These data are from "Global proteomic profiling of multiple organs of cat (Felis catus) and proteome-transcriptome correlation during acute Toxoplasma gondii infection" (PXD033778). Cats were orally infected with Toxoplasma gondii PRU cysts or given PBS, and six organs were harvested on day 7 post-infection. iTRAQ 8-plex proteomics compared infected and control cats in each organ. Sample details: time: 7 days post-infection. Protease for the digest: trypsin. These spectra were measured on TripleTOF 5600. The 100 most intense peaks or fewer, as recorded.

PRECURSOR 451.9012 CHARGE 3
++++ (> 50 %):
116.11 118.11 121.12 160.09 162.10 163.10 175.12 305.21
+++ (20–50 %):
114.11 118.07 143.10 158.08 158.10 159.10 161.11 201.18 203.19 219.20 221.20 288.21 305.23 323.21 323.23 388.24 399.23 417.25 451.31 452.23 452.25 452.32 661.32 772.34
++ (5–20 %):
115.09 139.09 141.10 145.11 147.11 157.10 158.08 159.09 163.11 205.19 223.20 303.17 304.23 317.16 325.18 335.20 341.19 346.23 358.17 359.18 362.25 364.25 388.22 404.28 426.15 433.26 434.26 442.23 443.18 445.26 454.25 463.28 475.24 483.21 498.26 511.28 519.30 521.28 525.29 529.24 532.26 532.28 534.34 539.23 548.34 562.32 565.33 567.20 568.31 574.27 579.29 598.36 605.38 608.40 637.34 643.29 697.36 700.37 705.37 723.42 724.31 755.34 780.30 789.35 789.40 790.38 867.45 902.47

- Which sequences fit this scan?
  [+304.2054]-M[+15.9949]LQEDELR, very high, 99%

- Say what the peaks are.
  {"114.11": "reporter ion", "116.11": "reporter ion", "118.11": "reporter ion", "121.12": "reporter ion", "158.10": "y(1)-NH3", "175.12": "y(1)", "288.21": "y(2)", "399.23": "y(3)-H2O", "417.25": "y(3)", "532.28": "y(4)", "661.32": "y(5)", "772.34": "y(6)-NH3", "789.40": "y(6)", "902.47": "y(7)"}

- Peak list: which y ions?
  y1, y2, y3, y4, y5, y6 and y7.